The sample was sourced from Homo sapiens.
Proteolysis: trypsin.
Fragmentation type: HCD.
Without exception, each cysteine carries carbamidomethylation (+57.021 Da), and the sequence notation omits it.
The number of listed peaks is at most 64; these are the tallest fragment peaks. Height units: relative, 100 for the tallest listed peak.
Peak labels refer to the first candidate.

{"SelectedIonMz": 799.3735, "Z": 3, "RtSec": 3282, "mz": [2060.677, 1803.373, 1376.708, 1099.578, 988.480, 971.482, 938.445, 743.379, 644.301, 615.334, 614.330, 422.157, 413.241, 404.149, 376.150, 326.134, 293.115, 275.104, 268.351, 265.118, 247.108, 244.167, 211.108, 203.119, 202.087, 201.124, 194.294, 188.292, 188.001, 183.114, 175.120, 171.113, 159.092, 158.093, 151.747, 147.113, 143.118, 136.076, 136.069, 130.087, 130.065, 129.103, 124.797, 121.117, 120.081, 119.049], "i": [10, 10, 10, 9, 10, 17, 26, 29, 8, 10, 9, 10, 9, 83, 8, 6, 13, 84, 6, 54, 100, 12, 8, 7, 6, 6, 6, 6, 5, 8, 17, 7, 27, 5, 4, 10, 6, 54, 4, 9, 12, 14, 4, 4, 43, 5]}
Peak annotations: 175.120 is y1, 614.330 is y4, 743.379 is y5, 971.482 is y7, 1099.578 is y8, 938.445 is y15²⁺, 293.115 is b2, 422.157 is b3, 158.093 is y1-NH3, 275.104 is b2-H2O, 404.149 is b3-H2O, 265.118 is a2, 120.081 is imm(F), 136.076 is imm(Y)
Peptide: EYEVDNDGVFEKLDEYIYR - 0.90
PTMs: none
Molecular formula: C108H154N24O38
Calculated mass: 2395.0856 Da
Precursor error: +5.5 ppm
Protein match: Cell cycle progression protein 1 (CCPG1, Q9ULG6)
Location: 713-731
Taxon: Homo sapiens